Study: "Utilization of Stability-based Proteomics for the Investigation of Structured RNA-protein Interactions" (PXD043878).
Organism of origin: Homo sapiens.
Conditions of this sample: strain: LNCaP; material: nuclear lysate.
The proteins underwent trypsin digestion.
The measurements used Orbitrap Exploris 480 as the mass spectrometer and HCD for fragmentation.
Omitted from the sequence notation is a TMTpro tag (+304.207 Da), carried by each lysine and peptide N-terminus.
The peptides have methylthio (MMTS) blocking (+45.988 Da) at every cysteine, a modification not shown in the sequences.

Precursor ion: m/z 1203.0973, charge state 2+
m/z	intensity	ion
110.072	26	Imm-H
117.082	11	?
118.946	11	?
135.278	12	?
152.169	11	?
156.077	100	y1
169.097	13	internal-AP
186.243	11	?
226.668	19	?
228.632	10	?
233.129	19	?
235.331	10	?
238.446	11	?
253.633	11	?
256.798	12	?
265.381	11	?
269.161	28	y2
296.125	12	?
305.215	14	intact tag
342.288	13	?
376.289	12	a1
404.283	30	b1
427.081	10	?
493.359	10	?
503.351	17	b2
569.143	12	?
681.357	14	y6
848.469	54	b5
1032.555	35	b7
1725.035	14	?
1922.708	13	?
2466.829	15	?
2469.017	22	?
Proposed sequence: VVETDPSPYCIVAPDTVIH
P(correct): 90%
Modified residues: only the fixed ones | Elemental formula: C101[13C]7H170N22[15N]2O33S2 | Calculated mass: 2404.1979 Da | Precursor error: -7.4 ppm | Cleavages seen: 7 of 18 | From protein: Transitional endoplasmic reticulum ATPase (VCP, P55072) | Protein positions: 165-183 | Species: Homo sapiens | Precursor neutral mass: 2404.180 Da